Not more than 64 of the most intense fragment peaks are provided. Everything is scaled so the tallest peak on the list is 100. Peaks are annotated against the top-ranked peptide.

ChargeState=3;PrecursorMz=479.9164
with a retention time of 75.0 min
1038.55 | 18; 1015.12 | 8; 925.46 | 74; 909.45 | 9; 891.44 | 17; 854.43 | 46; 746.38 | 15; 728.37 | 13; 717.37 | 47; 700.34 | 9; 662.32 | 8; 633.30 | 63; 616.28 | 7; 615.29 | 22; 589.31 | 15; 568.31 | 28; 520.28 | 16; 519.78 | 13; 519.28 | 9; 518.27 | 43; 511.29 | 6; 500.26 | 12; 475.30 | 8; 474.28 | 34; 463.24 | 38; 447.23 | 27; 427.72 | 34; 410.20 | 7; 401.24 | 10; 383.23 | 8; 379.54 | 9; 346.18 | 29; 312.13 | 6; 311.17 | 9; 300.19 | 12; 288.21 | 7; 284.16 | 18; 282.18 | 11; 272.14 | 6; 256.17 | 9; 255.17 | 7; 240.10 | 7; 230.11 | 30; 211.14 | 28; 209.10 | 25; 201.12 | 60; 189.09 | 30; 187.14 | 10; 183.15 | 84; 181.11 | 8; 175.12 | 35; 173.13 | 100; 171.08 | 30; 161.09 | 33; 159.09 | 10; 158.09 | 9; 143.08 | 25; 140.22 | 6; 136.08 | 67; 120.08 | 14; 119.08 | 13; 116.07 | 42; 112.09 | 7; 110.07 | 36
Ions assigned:
112.09 Imm-R-NH3
136.08 Imm-Y
158.09 y1-NH3
173.13 a2
175.12 y1
201.12 b2
230.11 internal ATG
272.14 y2-NH3
282.18 b3-H2O
300.19 b3
346.18 y3
383.23 b4-H2O
401.24 b4
447.23 y4
500.26 y5-H2O
511.29 b5-H2O
518.27 y5
615.29 y6-H2O
633.30 y6
728.37 y7-H2O
746.38 y7
891.44 y8-H2O
909.45 y8
Top hit: SLVTQYLN[Deamidated]ATGNR
Estimated probability: 0.99
Modified residues: deamidation on N8; Theoretical neutral mass: 1436.7260 Da; Intensity explained: 41%; Protein match: Amino acid transporter heavy chain SLC3A2 (SLC3A2, P08195); Position in protein: 417-429; Neutral mass: 1436.727 Da; Order not fixed by the main ion series: S1-L2, G11-N12

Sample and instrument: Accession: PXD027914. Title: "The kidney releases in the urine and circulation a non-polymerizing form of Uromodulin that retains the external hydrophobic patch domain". Taxon: Homo sapiens. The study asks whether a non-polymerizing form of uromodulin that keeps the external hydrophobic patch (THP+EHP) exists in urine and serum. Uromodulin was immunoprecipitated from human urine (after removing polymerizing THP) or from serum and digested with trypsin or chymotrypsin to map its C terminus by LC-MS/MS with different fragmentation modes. Experimental condition: material: urine; method: Orbitrap Exploris 480, FAIMS 3 compensation voltages, 180 min gradient. The proteins underwent trypsin digestion. Dissociation method: HCD.